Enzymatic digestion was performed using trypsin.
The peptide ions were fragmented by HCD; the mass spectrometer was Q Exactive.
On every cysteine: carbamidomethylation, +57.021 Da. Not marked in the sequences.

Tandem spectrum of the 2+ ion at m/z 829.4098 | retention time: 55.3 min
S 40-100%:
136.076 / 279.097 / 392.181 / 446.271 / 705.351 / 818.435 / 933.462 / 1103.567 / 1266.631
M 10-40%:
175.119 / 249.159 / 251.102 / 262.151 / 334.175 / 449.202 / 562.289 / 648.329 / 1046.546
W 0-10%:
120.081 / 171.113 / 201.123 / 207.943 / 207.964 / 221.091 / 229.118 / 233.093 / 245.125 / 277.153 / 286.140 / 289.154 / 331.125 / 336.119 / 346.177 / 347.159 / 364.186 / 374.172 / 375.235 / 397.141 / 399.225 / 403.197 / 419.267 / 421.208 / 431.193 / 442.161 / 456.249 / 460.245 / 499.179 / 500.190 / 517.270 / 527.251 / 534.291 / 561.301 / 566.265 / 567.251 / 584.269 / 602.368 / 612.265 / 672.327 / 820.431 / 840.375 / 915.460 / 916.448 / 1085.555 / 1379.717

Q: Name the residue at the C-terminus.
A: It is arginine (R).

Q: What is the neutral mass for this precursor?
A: The m/z less the proton mass (1.00728), all multiplied by 2, is 1656.805 Da.

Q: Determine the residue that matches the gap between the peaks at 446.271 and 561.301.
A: The difference is 115.030, which corresponds to aspartate (D), residue mass 115.027.

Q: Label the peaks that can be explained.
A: y1+ 175.119, y2+ 262.151, y3+ 375.235, y4+ 446.271, y5+ 561.301, y6+ 648.329, y7+ 705.351, y8+ 818.435, y9+ 933.462, y10+ 1046.546, y11+ 1103.567, y12+ 1266.631, y13+ 1379.717, b2+ 279.097, b3+ 392.181, b5+ 612.265, b7+ 840.375, y2-NH3+ 245.125, y9-H2O+ 915.460, y11-H2O+ 1085.555, b3-H2O+ 374.172, a2+ 251.102, a3+ 364.186, a5+ 584.269, internal-GL 171.113, internal-IS 201.123, internal-YG 221.091, internal-DI 229.118, internal-IY-CO 249.159, internal-IY 277.153, internal-GLD 286.140, internal-GSDA 331.125, internal-IYG 334.175, internal-GLDI 399.225, internal-DIYG 449.202, imm. Y 136.076

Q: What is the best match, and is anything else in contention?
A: YDIYGLDIGSDAISR
Conf.: almost certain, 99%

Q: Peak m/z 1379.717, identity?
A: Peak m/z 1379.717 -> y13+: the last 13 residues (IYGLDIGSDAISR), charge 1+.